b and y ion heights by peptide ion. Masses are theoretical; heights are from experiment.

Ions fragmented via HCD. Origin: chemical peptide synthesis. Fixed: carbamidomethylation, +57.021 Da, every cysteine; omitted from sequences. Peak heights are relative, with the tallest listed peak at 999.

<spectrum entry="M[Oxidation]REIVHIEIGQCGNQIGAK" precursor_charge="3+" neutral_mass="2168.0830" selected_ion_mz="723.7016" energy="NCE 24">
<mz_values>147.113 275.171 391.703 448.245 512.766 546.270 569.308 573.290 597.819 645.339 661.848 687.378 694.354 741.863 762.883 770.374 782.398 847.409 891.425 947.967 975.468 976.477 1011.996 1032.489 1145.573 1274.616</mz_values>
<intensity_values>60 170 400 220 999 60 919 70 390 60 320 260 230 240 70 100 160 310 210 200 170 100 70 609 330 320</intensity_values>
<ann>"y1" "y3" "b6^2+" "b7^2+" "b8^2+" "b4" "b9^2+" "y11^2+" "b10^2+" "b5" "b11^2+" "y7" "y13^2+" "b12^2+" "y14^2+" "b13^2+" "b6" "y8" "b15^2+" "b16^2+" "y9" "b17^2+" "b18^2+" "y10" "y11" "y12"</ann>
</spectrum>

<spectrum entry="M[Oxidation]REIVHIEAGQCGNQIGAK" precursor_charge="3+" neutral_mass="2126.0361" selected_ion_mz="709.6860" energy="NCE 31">
<mz_values>147.113 218.150 275.171 388.255 391.703 448.245 512.766 546.270 548.284 552.267 576.795 630.357 640.824 645.339 673.330 687.378 720.840 741.860 749.350 782.398 791.394 806.372 847.409 870.401 895.482 926.943 955.454 975.468 1024.524 1032.489 1095.562 1103.526 1152.583 1232.569 1345.653</mz_values>
<intensity_values>100 60 270 110 999 280 639 60 290 40 140 30 170 450 40 170 70 70 30 310 10 80 230 160 50 50 30 60 40 320 10 320 10 290 70</intensity_values>
<ann>"y1" "y2" "y3" "y4" "b6^2+" "b7^2+" "b8^2+" "b4" "b9^2+" "y11^2+" "b10^2+" "y6" "b11^2+" "b5" "y13^2+" "y7" "b12^2+" "y14^2+" "b13^2+" "b6" "y15^2+" "b14^2+" "y8" "b15^2+" "b7" "b16^2+" "b17^2+" "y9" "b8" "y10" "b9" "y11" "b10" "y12" "y13"</ann>
</spectrum>

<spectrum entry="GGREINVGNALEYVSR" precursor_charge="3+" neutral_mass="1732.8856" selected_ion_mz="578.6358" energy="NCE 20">
<mz_values>175.119 262.151 262.645 314.164 327.166 361.219 363.698 383.708 392.209 419.227 449.230 476.248 484.749 504.759 513.278 524.283 541.291 554.293 605.812 611.315 627.321 653.325 687.344 726.389 736.878 766.409 780.394 783.411 837.446 897.454 951.489 968.491 1008.511 1081.575</mz_values>
<intensity_values>30 130 10 30 30 140 80 190 90 60 210 340 919 50 40 569 330 30 210 10 110 999 70 120 30 539 20 120 170 70 140 190 100 30</intensity_values>
<ann>"y1" "y2" "y4^2+" "b6^2+" "y5^2+" "y3" "b7^2+" "y6^2+" "b8^2+" "y7^2+" "b9^2+" "y8^2+" "b10^2+" "y9^2+" "b5" "y4" "b11^2+" "y10^2+" "b12^2+" "y11^2+" "b6" "y5" "b13^2+" "b7" "b14^2+" "y6" "b15^2+" "b8" "y7" "b9" "y8" "b10" "y9" "b11"</ann>
</spectrum>

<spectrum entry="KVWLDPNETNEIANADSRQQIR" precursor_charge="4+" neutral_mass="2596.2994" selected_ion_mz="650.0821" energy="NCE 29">
<mz_values>175.119 228.171 288.203 414.250 487.262 491.753 527.334 542.277 544.284 579.802 636.344 642.361 652.656 663.820 700.866 757.887 808.411 853.457 872.932 929.954 982.499 1083.547 1326.632</mz_values>
<intensity_values>20 20 20 50 20 50 130 40 200 999 669 370 150 50 470 659 380 170 130 50 120 50 50</intensity_values>
<ann>"y1" "b2" "y2" "b3" "y8^2+" "b8^2+" "b4" "b9^2+" "y9^2+" "y10^2+" "y11^2+" "b5" "y17^3+" "b11^2+" "y12^2+" "y13^2+" "y14^2+" "b7" "y15^2+" "y16^2+" "b8" "b9" "b11"</ann>
</spectrum>

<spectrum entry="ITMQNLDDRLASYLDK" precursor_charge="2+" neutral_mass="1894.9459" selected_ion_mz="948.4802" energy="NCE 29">
<mz_values>147.113 215.139 262.140 375.224 538.287 588.281 625.319 696.356 775.894 809.440 841.414 891.938 965.541 1080.568 1195.595 1200.604 1358.673 1422.722 1634.821</mz_values>
<intensity_values>529 500 999 649 180 140 250 120 210 150 719 420 200 509 190 170 190 250 250</intensity_values>
<ann>"y1" "b2" "y2" "y3" "y4" "b5" "y5" "y6" "y13^2+" "y7" "y14^2+" "y15^2+" "y8" "y9" "y10" "b10" "b12" "y12" "b14"</ann>
</spectrum>

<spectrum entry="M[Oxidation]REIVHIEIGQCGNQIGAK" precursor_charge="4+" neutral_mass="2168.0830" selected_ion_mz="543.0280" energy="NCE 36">
<mz_values>147.113 218.150 275.171 299.165 388.255 391.703 424.208 448.245 512.766 516.314 546.270 569.308 597.819 630.357 645.339 661.848 687.378 741.863 782.398 847.409 895.482 1024.524</mz_values>
<intensity_values>120 70 310 30 160 509 20 190 999 60 30 270 350 130 210 140 240 10 130 90 40 30</intensity_values>
<ann>"y1" "y2" "y3" "b7^3+" "y4" "b6^2+" "y8^2+" "b7^2+" "b8^2+" "y5" "b4" "b9^2+" "b10^2+" "y6" "b5" "b11^2+" "y7" "b12^2+" "b6" "y8" "b7" "b8"</ann>
</spectrum>

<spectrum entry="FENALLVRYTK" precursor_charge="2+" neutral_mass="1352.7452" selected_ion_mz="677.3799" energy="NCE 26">
<mz_values>147.113 248.160 277.118 391.161 411.224 446.784 462.198 472.272 482.303 539.324 553.803 567.325 575.282 603.846 666.393 688.366 779.477 787.435 892.561 943.536 963.599 1077.641 1106.599 1206.684 1207.647</mz_values>
<intensity_values>200 150 549 410 120 30 480 40 50 999 20 440 250 340 729 110 929 30 629 110 280 480 110 30 200</intensity_values>
<ann>"y1" "y2" "b2" "b3" "y3" "y7^2+" "b4" "b8^2+" "y8^2+" "y9^2+" "b9^2+" "y4" "b5" "y10^2+" "y5" "b6" "y6" "b7" "y7" "b8" "y8" "y9" "b9" "y10" "b10"</ann>
</spectrum>

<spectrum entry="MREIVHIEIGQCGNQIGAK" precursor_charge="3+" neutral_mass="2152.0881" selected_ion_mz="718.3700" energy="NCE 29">
<mz_values>147.113 218.150 275.171 383.705 388.255 440.247 504.768 516.314 530.276 561.310 573.290 589.821 629.344 630.357 653.850 687.378 694.354 733.866 762.883 766.403 819.398 847.409 883.427 939.969 975.468 1008.530 1032.489 1121.614 1145.573 1274.616</mz_values>
<intensity_values>80 50 240 769 100 220 999 20 20 250 60 120 310 170 140 160 10 40 60 340 60 230 90 20 80 80 500 20 210 150</intensity_values>
<ann>"y1" "y2" "y3" "b6^2+" "y4" "b7^2+" "b8^2+" "y5" "b4" "b9^2+" "y11^2+" "b10^2+" "b5" "y6" "b11^2+" "y7" "y13^2+" "b12^2+" "y14^2+" "b6" "b14^2+" "y8" "b15^2+" "b16^2+" "y9" "b8" "y10" "b9" "y11" "y12"</ann>
</spectrum>

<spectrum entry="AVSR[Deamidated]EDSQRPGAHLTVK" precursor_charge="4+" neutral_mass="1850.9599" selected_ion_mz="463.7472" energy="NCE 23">
<mz_values>147.113 171.113 246.181 258.145 347.229 398.563 411.745 436.905 460.313 479.920 489.796 532.281 553.825 561.292 594.315 597.341 654.855 719.376 822.483</mz_values>
<intensity_values>30 300 10 20 20 50 20 40 30 120 30 40 50 529 20 130 340 999 30</intensity_values>
<ann>"y1" "b2" "y2" "b3" "y3" "y11^3+" "y8^2+" "y12^3+" "y4" "y13^3+" "y9^2+" "y14^3+" "y10^2+" "y15^3+" "y16^3+" "y11^2+" "y12^2+" "y13^2+" "y8"</ann>
</spectrum>

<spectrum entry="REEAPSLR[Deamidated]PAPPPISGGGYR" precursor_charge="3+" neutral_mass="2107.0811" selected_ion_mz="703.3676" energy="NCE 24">
<mz_values>392.203 403.711 452.238 470.746 486.231 500.764 519.272 554.791 584.809 596.279 603.317 663.352 670.315 783.400 800.428 806.416 903.468 940.485 1000.521 1071.558 1108.575 1168.611</mz_values>
<intensity_values>40 10 40 100 50 999 70 90 250 10 30 30 120 210 30 30 90 250 420 20 200 290</intensity_values>
<ann>"b7^2+" "y8^2+" "y9^2+" "b8^2+" "b4" "y10^2+" "b9^2+" "b10^2+" "y12^2+" "y6" "b11^2+" "y13^2+" "b6" "b7" "b15^2+" "y8" "y9" "b8" "y10" "y11" "b10" "y12"</ann>
</spectrum>

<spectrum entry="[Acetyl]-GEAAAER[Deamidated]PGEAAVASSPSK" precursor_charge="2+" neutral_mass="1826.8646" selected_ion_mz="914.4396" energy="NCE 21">
<mz_values>300.119 331.198 371.156 418.230 442.193 505.262 571.236 576.299 675.367 728.321 729.365 764.884 800.402 817.441 1003.505 1011.438 1100.558 1153.512 1252.580 1257.643 1386.686 1457.723</mz_values>
<intensity_values>130 90 360 60 440 50 410 120 10 70 50 40 20 20 20 10 999 20 20 160 100 70</intensity_values>
<ann>"b3" "y3" "b4" "y4" "b5" "y5" "b6" "y6" "y7" "b7" "y15^2+" "y16^2+" "y17^2+" "y9" "y11" "b10" "y12" "b12" "b13" "y13" "y14" "y15"</ann>
</spectrum>

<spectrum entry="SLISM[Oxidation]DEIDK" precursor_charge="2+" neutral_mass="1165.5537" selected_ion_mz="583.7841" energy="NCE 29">
<mz_values>147.113 201.123 262.140 314.207 375.224 427.184 483.726 504.266 619.293 766.329 853.361 966.445</mz_values>
<intensity_values>50 659 90 70 30 20 300 20 70 100 999 689</intensity_values>
<ann>"y1" "b2" "y2" "b3" "y3" "y7^2+" "y8^2+" "y4" "y5" "y6" "y7" "y8"</ann>
</spectrum>

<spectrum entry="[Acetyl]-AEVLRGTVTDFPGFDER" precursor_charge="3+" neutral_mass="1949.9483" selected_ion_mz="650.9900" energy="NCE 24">
<mz_values>243.098 304.162 342.166 360.669 434.203 455.250 485.272 566.257 611.351 623.278 720.331 769.420 805.402 854.936 867.400 868.489 969.536 982.427 1083.474 1084.563 1231.632</mz_values>
<intensity_values>80 110 140 749 80 50 40 30 80 220 999 80 80 50 130 170 50 120 30 519 340</intensity_values>
<ann>"b2" "y2" "b3" "y6^2+" "y7^2+" "b4" "b9^2+" "y4" "b5" "y5" "y6" "b7" "y14^2+" "y15^2+" "y7" "b8" "b9" "y8" "y9" "b10" "b11"</ann>
</spectrum>

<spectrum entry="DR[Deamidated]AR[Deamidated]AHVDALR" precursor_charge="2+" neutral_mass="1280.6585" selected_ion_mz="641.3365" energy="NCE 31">
<mz_values>175.119 273.119 288.203 344.156 355.701 359.240 391.219 474.267 505.281 573.336 710.394 781.432 1009.554</mz_values>
<intensity_values>290 190 80 140 70 290 190 160 290 230 619 999 190</intensity_values>
<ann>"y1" "b2" "y2" "b3" "y6^2+" "y3" "y7^2+" "y4" "y9^2+" "y5" "y6" "y7" "y9"</ann>
</spectrum>